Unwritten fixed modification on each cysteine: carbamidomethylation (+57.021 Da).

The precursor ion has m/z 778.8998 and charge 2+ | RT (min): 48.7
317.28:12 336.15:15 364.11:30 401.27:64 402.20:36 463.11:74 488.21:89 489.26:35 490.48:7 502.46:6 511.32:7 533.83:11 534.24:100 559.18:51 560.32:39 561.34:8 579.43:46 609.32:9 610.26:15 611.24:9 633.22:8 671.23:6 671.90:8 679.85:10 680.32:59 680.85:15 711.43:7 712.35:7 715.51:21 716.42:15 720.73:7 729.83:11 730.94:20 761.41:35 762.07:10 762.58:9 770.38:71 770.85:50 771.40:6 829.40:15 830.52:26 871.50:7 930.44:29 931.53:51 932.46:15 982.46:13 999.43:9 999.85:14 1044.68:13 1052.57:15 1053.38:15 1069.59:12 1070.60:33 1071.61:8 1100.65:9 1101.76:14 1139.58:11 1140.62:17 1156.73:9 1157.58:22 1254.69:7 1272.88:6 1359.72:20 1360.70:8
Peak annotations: y(3) at 401.27, y(4) at 488.21, y(4) isotope at 489.26, y(5) at 559.18, b(7)-18 at 609.32, b(7)-17 at 610.26, y(14)^2 at 680.32, b(8)-17 at 711.43, y(7) at 715.51, prec-17^2 at 770.85, y(8) at 829.40, a(10) at 871.50, y(9) at 930.44, b(12)-17 at 1052.57, b(12) at 1069.59, y(11) at 1100.65, b(13)-17 at 1139.58, b(13) at 1156.73, y(13)-17 at 1254.69
Leading candidate: VVSGNGLTNGVASPER - 0.98
PTMs: none; Calculated monoisotopic mass: 1555.7954 Da; Precursor mass error: -6.7 ppm; Explained intensity: 36%; Backbone bonds with an ion: 8 of 15; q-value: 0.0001; Protein match: Urease (AB1Y20_023302, A0AB34JCS5); Location: 219-234; Neutral mass: 1555.785 Da; Order taken from the database: S3-N5, G6-L7, G10-V11, P14-R16

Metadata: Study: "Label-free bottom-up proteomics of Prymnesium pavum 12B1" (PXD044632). Organism of origin: Prymnesium parvum. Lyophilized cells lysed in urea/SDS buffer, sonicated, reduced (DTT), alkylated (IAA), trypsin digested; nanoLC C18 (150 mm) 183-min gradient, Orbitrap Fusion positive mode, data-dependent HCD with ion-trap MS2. Sample conditions: strain: 12B1; material: lyophilized cell pellet; extract: tryptic peptides (urea/SDS lysate). Enzyme used for proteolysis: trypsin. The fragmentation method was CID, and the measurements were made on Orbitrap Fusion. Fragment tolerance: 0.5 m/z.